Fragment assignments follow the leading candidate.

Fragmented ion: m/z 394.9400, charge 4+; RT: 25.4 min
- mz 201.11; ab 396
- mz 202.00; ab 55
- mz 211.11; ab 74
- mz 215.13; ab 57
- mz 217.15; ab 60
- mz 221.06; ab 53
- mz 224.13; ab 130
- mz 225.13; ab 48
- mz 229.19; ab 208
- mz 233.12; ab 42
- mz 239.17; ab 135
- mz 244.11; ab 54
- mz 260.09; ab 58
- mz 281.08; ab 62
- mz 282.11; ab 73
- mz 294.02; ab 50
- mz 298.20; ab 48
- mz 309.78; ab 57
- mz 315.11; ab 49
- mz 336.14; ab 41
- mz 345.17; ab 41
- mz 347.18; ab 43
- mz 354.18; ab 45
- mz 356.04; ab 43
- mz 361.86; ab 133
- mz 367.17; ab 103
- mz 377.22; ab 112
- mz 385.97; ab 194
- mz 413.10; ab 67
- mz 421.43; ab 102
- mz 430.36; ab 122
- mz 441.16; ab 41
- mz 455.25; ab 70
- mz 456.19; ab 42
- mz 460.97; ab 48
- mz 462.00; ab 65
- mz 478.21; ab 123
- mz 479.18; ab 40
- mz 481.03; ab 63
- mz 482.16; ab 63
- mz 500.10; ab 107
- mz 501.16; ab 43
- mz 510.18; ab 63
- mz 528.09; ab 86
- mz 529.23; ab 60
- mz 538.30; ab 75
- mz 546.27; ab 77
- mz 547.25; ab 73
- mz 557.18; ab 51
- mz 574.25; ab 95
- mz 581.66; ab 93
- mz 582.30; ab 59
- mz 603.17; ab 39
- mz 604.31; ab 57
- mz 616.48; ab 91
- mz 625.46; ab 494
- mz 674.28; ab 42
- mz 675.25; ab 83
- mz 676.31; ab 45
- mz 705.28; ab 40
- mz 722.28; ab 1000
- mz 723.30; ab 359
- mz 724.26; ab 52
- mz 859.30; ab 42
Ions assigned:
315.11,y3 +T[-18.0106]GR
478.21,y4 +Y
722.28,y6 +PF
361.86,y6++
859.30,y7 +H
430.36,y7++
538.30,y9++ +DT
581.66,y10++ +S
675.25,y12++ +VS
229.19,b2 +VE
421.43,y7-H2O++
616.48,y11-H2O++
211.11,b2-H2O
201.11,a2
625.46,y5 or y11++
479.18,y4 isotope
723.30,y6 isotope
Interpretation: VEVSSDTHPFYT[-18.0106]GR
Probability: 0.85
Not ruled out: none found
PTMs: dehydration on T12
Formula: C70H101N19O23
Mass error: -0.6 ppm
Bonds covered: 7 of 13
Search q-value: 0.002
Organism: Bacillus subtilis
Precursor neutral mass: 1575.731 Da
Stretches of unproven order: V1-E2, V3-S4, D6-T7, P9-F10, T12-R14

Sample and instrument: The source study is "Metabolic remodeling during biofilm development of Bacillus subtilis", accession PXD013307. Sample from Bacillus subtilis subsp. subtilis NCIB 3610 = ATCC 6051 = DSM 10. Recorded for this sample: strain: NCIB 3610; material: pellicle biofilm cells; time: 28 h. Proteolysis: trypsin. Fragmentation was done with HCD. Fragment m/z values are accurate only to about 0.5.